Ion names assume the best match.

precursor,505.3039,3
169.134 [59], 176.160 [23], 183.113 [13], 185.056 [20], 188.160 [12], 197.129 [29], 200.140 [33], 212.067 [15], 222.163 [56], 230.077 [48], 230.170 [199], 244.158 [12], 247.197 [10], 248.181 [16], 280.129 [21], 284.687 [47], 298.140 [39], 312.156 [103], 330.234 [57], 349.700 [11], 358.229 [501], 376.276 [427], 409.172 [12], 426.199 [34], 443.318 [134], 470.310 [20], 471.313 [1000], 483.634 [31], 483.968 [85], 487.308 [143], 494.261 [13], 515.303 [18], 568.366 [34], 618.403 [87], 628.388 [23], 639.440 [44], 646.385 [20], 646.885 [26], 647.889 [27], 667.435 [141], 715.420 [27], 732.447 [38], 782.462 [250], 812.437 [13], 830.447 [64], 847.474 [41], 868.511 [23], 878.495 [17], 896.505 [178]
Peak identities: [(376.276, "y1"), (618.403, "y3"), (732.447, "y4"), (847.474, "y5"), (358.229, "b1"), (471.313, "b2"), (568.366, "b3"), (667.435, "b4"), (782.462, "b5"), (896.505, "b6"), (487.308, "y2-H2O"), (244.158, "y2-H2O++"), (715.420, "y4-NH3"), (830.447, "y5-NH3"), (878.495, "b6-H2O"), (330.234, "a1"), (443.318, "a2"), (639.440, "a4"), (868.511, "a6"), (169.134, "internal PV-CO"), (197.129, "internal PV"), (230.077, "internal DN"), (312.156, "internal PVD"), (426.199, "internal PVDN"), (230.170, "cleaved tag")]
Proposed sequence: (tmt)-QIPVDNIEK(tmt) [secure, 99%]
Modified residues: a TMT 6/10/11-plex tag on the N-terminus and a TMT 6/10/11-plex tag on K9
Chemical formula: C62[13C]8H118N14[15N]2O20
Monoisotopic mass: 1512.8917 Da
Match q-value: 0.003
Order not shown by the fragments: I7-E8

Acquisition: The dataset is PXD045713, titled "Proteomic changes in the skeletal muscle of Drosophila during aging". Organism(s): Drosophila melanogaster. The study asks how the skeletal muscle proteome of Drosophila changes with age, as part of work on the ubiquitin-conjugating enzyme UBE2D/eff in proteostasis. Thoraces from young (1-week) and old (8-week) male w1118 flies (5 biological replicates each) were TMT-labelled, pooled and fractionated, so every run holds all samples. Conditions of this sample: run type: fraction series; strain: w1118; material: thorax (skeletal muscle), male; mixed conditions: age 1 week and 8 weeks; fraction: 15. Peptides were generated by digestion with trypsin. Instrument: Orbitrap Fusion, HCD.